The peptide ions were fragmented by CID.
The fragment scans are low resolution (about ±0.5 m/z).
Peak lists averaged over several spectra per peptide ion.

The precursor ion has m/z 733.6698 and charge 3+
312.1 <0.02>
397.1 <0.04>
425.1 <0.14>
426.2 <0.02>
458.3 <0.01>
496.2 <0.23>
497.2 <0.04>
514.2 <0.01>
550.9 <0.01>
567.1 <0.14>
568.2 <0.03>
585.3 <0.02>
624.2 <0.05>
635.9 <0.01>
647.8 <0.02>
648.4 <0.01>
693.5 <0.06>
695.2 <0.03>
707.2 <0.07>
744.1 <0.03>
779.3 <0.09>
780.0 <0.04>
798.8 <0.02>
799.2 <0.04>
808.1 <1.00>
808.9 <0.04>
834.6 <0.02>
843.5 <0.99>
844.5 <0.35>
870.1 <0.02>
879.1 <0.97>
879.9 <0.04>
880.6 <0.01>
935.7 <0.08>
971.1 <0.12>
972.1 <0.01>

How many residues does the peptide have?
The peptide has 22 residues.

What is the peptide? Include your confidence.
EEALAAGATDAVDSNHWAEGGK
Probability correct: 99%
Runners-up: -

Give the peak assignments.
y16²⁺ (808.1), y17²⁺ (843.5), y18²⁺ (879.1), b5-H2O (496.2), b6-H2O (567.1), b4-H2O (425.1), y20²⁺ (971.1), y15²⁺ (779.3), y19²⁺ (935.7), y13²⁺ (693.5), b5-H2O+i (497.2), y14²⁺ (744.1), b8-H2O (695.2), b6-H2O+i (568.2), y20³⁺ (647.8), b3-H2O (312.1), y17-H2O²⁺ (834.6), b4-H2O+i (426.2)

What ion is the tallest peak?
For m/z 808.1, the assignment is y16²⁺: the last 16 residues (GATDAVDSNHWAEGGK), charge 2+.